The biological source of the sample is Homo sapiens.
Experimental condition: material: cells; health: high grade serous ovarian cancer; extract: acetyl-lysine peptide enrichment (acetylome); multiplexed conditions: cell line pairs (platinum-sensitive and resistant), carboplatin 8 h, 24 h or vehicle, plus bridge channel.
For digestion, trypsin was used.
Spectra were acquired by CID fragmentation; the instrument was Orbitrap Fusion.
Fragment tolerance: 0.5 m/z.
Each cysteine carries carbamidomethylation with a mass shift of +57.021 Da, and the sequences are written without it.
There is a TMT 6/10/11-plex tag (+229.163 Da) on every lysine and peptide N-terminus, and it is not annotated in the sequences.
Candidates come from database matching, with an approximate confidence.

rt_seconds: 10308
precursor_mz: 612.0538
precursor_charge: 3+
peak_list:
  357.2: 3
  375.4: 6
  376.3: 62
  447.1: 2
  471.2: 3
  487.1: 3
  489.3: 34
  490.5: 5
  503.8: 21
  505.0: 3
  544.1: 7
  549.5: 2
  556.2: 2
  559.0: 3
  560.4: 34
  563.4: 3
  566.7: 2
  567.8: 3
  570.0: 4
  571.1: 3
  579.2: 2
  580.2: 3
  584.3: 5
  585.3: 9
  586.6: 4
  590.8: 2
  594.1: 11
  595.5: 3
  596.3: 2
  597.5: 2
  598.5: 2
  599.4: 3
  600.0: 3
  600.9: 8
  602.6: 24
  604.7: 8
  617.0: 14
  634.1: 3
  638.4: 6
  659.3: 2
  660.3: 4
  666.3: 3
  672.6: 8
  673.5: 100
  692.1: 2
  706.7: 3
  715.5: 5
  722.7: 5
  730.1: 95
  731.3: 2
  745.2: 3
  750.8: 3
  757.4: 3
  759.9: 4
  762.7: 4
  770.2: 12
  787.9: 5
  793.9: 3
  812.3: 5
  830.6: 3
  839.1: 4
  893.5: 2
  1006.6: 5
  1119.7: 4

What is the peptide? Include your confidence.
SVQSDFLLIILK
Probability: 99%
Close rivals: none found

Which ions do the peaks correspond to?
b10 2+ 673.5; b11 2+ 730.1; y1 376.3; b8 2+ 560.4; y2 489.3; y8 2+ or y3 602.6; b7 2+ 503.8; b9 2+ 617.0; y3-NH3 585.3; y4 715.5; b7 1006.6; b8 1119.7; b6 893.5

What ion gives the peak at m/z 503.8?
That peak, m/z 503.8, is b7 2+: the first 7 residues (SVQSDFL), charge 2+.

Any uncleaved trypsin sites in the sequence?
No missed cleavages.

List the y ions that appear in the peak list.
y1, y2 and y4.

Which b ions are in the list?
b6, b7, b8, b9, b10 and b11.